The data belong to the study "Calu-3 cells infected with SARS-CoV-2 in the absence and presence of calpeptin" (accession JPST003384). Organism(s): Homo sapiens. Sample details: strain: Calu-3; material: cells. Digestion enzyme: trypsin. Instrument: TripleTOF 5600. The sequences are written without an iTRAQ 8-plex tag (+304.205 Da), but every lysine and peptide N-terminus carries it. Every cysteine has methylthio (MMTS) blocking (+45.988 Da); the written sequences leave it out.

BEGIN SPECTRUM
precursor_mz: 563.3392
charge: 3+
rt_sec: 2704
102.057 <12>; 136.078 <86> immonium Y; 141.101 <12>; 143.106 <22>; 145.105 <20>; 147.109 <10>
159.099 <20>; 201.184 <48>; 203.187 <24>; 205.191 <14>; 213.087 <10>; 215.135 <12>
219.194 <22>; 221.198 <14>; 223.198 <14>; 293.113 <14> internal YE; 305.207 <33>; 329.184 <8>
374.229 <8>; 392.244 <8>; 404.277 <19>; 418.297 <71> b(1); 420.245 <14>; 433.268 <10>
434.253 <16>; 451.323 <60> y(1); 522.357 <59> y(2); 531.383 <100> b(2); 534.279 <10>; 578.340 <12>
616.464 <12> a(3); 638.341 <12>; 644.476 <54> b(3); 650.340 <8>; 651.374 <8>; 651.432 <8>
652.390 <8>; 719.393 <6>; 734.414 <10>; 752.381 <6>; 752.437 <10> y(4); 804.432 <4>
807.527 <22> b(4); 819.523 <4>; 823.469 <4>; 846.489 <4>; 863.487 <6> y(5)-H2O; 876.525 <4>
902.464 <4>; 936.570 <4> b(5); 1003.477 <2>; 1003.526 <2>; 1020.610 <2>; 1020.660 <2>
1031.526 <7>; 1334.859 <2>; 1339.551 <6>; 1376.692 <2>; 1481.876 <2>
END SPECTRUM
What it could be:
#1 LLIYETEAK [0.99]
Mods: only the fixed ones | Precursor error: -3.5 ppm | Intensity explained: 49% | Backbone bonds with an ion: 7 of 8 | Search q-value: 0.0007 | Source protein: RNA-binding protein 25 (RBM25, P49756) | Protein positions: 829-837 | Organism: Homo sapiens | Measured neutral mass: 1686.996 Da | Residues the ladder does not order: T6-E7